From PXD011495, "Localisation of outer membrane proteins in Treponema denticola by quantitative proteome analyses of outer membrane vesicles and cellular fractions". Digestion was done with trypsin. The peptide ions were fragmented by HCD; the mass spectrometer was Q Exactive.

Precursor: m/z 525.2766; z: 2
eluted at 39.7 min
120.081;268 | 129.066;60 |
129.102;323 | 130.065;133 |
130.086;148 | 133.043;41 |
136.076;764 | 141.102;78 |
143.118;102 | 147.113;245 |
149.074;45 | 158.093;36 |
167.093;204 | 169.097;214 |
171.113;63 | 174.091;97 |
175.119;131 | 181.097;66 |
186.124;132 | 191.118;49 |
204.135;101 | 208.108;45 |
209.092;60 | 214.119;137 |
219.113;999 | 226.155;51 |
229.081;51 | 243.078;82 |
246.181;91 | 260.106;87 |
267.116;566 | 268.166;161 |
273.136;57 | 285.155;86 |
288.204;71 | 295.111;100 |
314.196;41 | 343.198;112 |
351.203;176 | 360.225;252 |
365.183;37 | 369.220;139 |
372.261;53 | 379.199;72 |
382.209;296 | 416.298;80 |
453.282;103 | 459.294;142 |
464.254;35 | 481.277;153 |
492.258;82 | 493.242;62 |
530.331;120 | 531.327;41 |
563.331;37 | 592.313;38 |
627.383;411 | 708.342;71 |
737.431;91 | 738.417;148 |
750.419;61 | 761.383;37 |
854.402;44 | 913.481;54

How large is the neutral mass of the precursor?
The expression (m/z − 1.00728) × 2 evaluates to 1048.539 Da.

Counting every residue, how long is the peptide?
Number of residues: 9.

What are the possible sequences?
YMQPAVNVK
How sure: 99%

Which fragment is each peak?
147.113 [y1]; 246.181 [y2]; 360.225 [y3]; 459.294 [y4]; 530.331 [y5]; 627.383 [y6]; 314.196 [y6++]; 295.111 [b2]; 129.102 [y1-H2O]; 130.086 [y1-NH3]; 343.198 [y3-NH3]; 738.417 [y7-NH3]; 267.116 [a2]; 268.166 [PAV internal]; 285.155 [AVN internal]; 382.209 [PAVN internal]; 481.277 [PAVNV internal]; 136.076 [imm. Y]

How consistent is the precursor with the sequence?
Referenced to the computed m/z of 525.2761, the error is +1.0 ppm.